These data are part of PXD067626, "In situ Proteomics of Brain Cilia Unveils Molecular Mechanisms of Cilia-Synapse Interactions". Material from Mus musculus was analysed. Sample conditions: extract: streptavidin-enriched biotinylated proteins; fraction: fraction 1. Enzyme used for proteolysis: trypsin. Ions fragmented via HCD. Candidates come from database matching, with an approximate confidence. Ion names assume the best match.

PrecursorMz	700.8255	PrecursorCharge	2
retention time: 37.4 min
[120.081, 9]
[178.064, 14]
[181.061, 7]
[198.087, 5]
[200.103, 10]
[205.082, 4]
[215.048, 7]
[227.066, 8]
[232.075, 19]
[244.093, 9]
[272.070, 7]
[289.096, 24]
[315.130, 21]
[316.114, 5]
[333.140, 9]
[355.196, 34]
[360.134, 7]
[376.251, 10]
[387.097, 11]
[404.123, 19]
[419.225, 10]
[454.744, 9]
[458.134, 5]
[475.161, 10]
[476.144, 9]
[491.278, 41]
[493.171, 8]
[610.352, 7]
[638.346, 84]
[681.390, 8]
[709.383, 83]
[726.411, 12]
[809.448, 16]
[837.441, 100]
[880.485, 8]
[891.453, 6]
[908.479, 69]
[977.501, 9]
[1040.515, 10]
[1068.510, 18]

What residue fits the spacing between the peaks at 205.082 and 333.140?
A residue mass of 128.059, that of glutamine (Q), matches the observed gap of 128.058.

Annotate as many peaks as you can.
205.082: y2 +DA; 333.140: y3 +Q; 493.171: y4 +C[Carbamidomethyl]; 376.251: b1 +[TMTpro]-A; 491.278: b2 +D; 638.346: b3 +F; 709.383: b4 +A; 837.441: b5 +Q; 908.479: b6 +A; 1068.510: b7 +C[Carbamidomethyl]; 315.130: y3-H2O; 316.114: y3-NH3; 475.161: y4-H2O; 476.144: y4-NH3; 891.453: b6-NH3; 610.352: a3; 681.390: a4; 809.448: a5; 880.485: a6; 1040.515: a7; 200.103: internal AQ; 232.075: internal AC[Carbamidomethyl]; 244.093: internal QD; 289.096: internal C[Carbamidomethyl]Q; 360.134: internal QAC[Carbamidomethyl]; 404.123: internal C[Carbamidomethyl]QD; 120.081: immonium F

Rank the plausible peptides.
[TMTpro]-ADFAQAC[Carbamidomethyl]QDA, 99%

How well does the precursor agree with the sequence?
By calculation the m/z is 700.8254, which means an error of +0.1 ppm.